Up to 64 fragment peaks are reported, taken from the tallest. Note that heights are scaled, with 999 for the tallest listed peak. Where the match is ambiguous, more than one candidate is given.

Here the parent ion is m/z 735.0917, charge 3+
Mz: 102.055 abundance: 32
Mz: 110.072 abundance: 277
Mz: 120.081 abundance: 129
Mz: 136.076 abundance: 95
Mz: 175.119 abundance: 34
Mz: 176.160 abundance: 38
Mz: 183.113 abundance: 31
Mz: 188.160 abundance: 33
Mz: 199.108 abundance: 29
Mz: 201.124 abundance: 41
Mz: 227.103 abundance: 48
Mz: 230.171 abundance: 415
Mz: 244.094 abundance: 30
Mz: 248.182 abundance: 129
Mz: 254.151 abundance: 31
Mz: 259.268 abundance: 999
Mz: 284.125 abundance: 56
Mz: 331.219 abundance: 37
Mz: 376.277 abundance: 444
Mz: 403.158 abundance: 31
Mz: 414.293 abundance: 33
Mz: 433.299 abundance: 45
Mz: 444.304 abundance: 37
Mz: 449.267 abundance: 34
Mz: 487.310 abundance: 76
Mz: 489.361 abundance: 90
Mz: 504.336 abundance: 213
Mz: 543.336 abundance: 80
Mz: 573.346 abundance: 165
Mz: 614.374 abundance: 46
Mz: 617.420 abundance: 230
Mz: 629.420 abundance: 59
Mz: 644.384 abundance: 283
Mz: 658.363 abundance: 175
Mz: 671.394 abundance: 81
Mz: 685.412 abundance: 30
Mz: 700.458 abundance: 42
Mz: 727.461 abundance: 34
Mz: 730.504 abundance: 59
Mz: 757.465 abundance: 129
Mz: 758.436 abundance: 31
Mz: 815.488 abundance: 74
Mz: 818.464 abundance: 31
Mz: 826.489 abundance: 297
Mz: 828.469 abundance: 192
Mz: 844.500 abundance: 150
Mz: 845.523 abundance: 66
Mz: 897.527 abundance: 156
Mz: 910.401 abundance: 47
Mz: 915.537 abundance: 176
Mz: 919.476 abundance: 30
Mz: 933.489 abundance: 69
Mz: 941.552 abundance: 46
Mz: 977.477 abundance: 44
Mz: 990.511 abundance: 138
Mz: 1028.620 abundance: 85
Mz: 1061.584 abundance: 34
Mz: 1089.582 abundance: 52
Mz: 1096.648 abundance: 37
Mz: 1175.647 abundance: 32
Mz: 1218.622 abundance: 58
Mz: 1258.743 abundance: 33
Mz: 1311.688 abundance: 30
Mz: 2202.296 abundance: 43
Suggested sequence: [+229.1629]-TLEALSALSNEDILQK[+229.1629] (confident)
PTMs: a TMT 6/10/11-plex tag on the N-terminus and a TMT 6/10/11-plex tag on K16; Molecular formula: C91[13C]8H169N21[15N]2O32; Precursor error: +0.9 ppm; Matched intensity: 44%; Backbone bonds with an ion: 12 of 15; From protein: Uncharacterized protein YqgN (yqgN, P54491); Location: 9-24; Protein's organism: Bacillus subtilis
Fragment matches:
Mz: 102.055 abundance: 32 annotation: imm(E)
Mz: 110.072 abundance: 277 annotation: none
Mz: 120.081 abundance: 129 annotation: none
Mz: 136.076 abundance: 95 annotation: none
Mz: 175.119 abundance: 34 annotation: none
Mz: 176.160 abundance: 38 annotation: none
Mz: 183.113 abundance: 31 annotation: none
Mz: 188.160 abundance: 33 annotation: none
Mz: 199.108 abundance: 29 annotation: none
Mz: 201.124 abundance: 41 annotation: none
Mz: 227.103 abundance: 48 annotation: none
Mz: 230.171 abundance: 415 annotation: tag ion
Mz: 244.094 abundance: 30 annotation: none
Mz: 248.182 abundance: 129 annotation: none
Mz: 254.151 abundance: 31 annotation: none
Mz: 259.268 abundance: 999 annotation: none
Mz: 284.125 abundance: 56 annotation: none
Mz: 331.219 abundance: 37 annotation: b1
Mz: 376.277 abundance: 444 annotation: y1
Mz: 403.158 abundance: 31 annotation: none
Mz: 414.293 abundance: 33 annotation: none
Mz: 433.299 abundance: 45 annotation: none
Mz: 444.304 abundance: 37 annotation: b2
Mz: 449.267 abundance: 34 annotation: none
Mz: 487.310 abundance: 76 annotation: y2-NH3
Mz: 489.361 abundance: 90 annotation: none
Mz: 504.336 abundance: 213 annotation: y2
Mz: 543.336 abundance: 80 annotation: none
Mz: 573.346 abundance: 165 annotation: b3
Mz: 614.374 abundance: 46 annotation: none
Mz: 617.420 abundance: 230 annotation: y3
Mz: 629.420 abundance: 59 annotation: none
Mz: 644.384 abundance: 283 annotation: b4
Mz: 658.363 abundance: 175 annotation: none
Mz: 671.394 abundance: 81 annotation: none
Mz: 685.412 abundance: 30 annotation: none
Mz: 700.458 abundance: 42 annotation: none
Mz: 727.461 abundance: 34 annotation: none
Mz: 730.504 abundance: 59 annotation: y4
Mz: 757.465 abundance: 129 annotation: b5
Mz: 758.436 abundance: 31 annotation: none
Mz: 815.488 abundance: 74 annotation: none
Mz: 818.464 abundance: 31 annotation: none
Mz: 826.489 abundance: 297 annotation: b6-H2O
Mz: 828.469 abundance: 192 annotation: none
Mz: 844.500 abundance: 150 annotation: b6
Mz: 845.523 abundance: 66 annotation: none
Mz: 897.527 abundance: 156 annotation: b7-H2O
Mz: 910.401 abundance: 47 annotation: none
Mz: 915.537 abundance: 176 annotation: b7
Mz: 919.476 abundance: 30 annotation: none
Mz: 933.489 abundance: 69 annotation: none
Mz: 941.552 abundance: 46 annotation: none
Mz: 977.477 abundance: 44 annotation: none
Mz: 990.511 abundance: 138 annotation: none
Mz: 1028.620 abundance: 85 annotation: b8
Mz: 1061.584 abundance: 34 annotation: none
Mz: 1089.582 abundance: 52 annotation: none
Mz: 1096.648 abundance: 37 annotation: none
Mz: 1175.647 abundance: 32 annotation: y8
Mz: 1218.622 abundance: 58 annotation: none
Mz: 1258.743 abundance: 33 annotation: none
Mz: 1311.688 abundance: 30 annotation: none
Mz: 2202.296 abundance: 43 annotation: none

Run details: Source species: Bacillus subtilis PY79. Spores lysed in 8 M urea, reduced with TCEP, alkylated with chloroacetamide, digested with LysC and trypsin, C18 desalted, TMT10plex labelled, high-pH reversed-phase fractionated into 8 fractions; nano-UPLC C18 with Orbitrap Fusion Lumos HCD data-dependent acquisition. Recorded for this sample: strain: PY79; material: mature spores; extract: high pH reversed-phase peptide fraction; fraction: 4. The protease here was trypsin.